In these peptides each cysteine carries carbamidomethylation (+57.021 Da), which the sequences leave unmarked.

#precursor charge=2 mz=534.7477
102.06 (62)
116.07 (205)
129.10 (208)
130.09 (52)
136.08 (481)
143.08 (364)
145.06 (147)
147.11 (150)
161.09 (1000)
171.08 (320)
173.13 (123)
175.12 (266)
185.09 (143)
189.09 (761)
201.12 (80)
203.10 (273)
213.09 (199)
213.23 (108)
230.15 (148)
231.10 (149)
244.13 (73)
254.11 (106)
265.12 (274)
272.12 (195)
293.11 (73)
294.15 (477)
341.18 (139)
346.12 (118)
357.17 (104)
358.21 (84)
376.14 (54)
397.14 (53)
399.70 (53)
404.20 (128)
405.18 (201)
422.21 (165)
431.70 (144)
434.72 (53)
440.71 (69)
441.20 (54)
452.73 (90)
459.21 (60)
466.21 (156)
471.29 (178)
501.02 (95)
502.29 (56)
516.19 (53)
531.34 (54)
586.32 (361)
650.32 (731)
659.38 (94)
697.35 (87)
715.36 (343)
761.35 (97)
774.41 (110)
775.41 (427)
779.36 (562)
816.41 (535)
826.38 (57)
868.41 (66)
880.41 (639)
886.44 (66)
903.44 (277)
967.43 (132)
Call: TSTEDLQM(ox)K (high, 99%)
Modified residues: oxidation on M8
Elemental formula: C42H73N11O19S
Explained intensity: 67%
Bonds covered: 6 of 8
Protein: Uncharacterized protein (AWC38_SpisGene8021, A0A2B4SDS8)
Protein positions: 3-11
Neutral mass: 1067.481 Da
Termini: one end was not made by the enzyme
Explained peaks: 147.11 = y1 | 294.15 = y2 | 422.21 = y3 | 650.32 = y5 | 779.36 = y6 | 880.41 = y7 | 440.71 = y7++ | 189.09 = b2 | 129.10 = y1-H2O | 130.09 = y1-NH3 | 230.15 = y2-CH4SO | 358.21 = y3-CH4SO | 404.20 = y3-H2O | 405.18 = y3-NH3 | 471.29 = y4-CH4SO | 586.32 = y5-CH4SO | 715.36 = y6-CH4SO | 761.35 = y6-H2O | 816.41 = y7-CH4SO | 431.70 = y7-H2O++ | 903.44 = y8-CH4SO | 171.08 = b2-H2O | 272.12 = b3-H2O | 516.19 = b5-H2O | 161.09 = a2 | 203.10 = int. TE-CO | 213.09 = int. TE-H2O | 231.10 = int. TE | 346.12 = int. TED | 357.17 = int. DLQ | 459.21 = int. TEDL | 102.06 = imm. E

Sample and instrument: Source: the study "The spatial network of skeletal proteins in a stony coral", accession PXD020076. Source species: Stylophora pistillata. Sample details: material: skeleton (cleaned skeletal powder); treatment: BS3 cross-linking; extract: EDTA-insoluble skeletal organic matrix. The proteins were cleaved with trypsin. Instrument = Q Exactive HF.